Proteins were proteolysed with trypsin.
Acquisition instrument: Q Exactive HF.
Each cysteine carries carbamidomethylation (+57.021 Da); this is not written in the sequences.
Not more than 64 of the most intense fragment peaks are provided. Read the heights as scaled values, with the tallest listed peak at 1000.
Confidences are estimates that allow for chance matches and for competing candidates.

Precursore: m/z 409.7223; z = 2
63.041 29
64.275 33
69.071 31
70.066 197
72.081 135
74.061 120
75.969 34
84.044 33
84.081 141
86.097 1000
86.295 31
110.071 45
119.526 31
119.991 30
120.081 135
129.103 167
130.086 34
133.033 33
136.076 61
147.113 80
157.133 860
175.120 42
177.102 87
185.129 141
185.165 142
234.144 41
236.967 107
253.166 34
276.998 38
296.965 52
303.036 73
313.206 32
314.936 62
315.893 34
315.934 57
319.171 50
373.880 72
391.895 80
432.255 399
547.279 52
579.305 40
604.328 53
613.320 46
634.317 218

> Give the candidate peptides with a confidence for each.
AISDIRGS (98%)

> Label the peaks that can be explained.
y3 (319.171); y4 (432.255); y5 (547.279); y6 (634.317); b2 (185.129); a2 (157.133); imm(L/I) (86.097)

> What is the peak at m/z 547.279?
m/z 547.279, ion y5, the last 5 residues (DIRGS), charge 1+.

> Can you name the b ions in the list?
b2.

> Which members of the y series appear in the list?
y3, y4, y5 and y6.